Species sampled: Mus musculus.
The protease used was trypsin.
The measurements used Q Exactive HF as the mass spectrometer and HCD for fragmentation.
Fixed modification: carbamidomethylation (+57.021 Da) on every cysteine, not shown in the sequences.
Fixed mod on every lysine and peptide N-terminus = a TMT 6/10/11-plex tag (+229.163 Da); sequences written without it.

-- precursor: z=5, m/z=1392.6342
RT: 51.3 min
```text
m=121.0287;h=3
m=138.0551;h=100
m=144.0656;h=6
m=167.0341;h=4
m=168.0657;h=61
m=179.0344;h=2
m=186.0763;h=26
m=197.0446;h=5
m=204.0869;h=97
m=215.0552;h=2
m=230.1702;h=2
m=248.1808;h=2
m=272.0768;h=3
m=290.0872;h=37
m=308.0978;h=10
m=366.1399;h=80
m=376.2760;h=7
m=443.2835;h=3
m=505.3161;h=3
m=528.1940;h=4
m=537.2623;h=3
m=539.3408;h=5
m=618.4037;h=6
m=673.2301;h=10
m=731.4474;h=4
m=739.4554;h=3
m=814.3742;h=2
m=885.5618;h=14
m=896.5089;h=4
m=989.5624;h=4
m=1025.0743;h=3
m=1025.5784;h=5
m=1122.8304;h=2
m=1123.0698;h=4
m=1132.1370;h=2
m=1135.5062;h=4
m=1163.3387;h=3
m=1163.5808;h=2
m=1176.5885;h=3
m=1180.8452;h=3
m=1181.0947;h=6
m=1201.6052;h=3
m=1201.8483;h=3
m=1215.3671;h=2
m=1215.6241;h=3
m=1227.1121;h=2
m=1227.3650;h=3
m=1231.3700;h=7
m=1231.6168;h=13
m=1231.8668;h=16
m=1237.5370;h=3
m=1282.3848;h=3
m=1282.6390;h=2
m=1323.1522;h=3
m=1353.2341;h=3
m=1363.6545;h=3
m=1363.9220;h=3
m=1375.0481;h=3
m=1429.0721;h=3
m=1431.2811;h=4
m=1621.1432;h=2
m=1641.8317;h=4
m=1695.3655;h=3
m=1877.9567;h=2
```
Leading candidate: no peptide assigned
Measured neutral mass: 6958.135 Da